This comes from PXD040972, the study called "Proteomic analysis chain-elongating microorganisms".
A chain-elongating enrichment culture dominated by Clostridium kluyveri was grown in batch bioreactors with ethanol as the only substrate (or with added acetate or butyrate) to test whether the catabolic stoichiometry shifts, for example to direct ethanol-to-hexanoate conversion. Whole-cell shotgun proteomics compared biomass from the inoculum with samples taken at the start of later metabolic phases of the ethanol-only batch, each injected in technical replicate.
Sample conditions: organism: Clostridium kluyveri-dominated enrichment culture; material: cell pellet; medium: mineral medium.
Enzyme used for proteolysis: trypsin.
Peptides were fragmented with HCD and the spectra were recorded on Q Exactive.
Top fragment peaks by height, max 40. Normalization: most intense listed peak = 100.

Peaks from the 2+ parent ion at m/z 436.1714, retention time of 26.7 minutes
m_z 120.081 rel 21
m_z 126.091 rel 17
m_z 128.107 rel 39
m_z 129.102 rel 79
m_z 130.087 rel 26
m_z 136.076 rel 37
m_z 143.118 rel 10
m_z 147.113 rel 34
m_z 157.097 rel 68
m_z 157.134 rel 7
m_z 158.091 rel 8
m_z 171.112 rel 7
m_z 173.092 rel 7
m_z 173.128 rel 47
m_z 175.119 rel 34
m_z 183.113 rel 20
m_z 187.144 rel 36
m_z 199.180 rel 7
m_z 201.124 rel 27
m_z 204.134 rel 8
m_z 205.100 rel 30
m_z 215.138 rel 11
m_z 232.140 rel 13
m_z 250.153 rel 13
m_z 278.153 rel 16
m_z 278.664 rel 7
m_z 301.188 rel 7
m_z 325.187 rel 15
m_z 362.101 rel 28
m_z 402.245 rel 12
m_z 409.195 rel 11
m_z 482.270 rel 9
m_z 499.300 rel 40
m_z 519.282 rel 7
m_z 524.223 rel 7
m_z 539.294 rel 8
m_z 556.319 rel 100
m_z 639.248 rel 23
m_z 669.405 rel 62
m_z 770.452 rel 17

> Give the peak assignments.
147.113 -> y1, 278.153 -> y2, 409.195 -> y3, 524.223 -> y4, 639.248 -> y5, 129.102 -> y1-H2O, 130.087 -> y1-NH3, 205.100 -> a2

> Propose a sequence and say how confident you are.
TMDDMMK, firm, 99%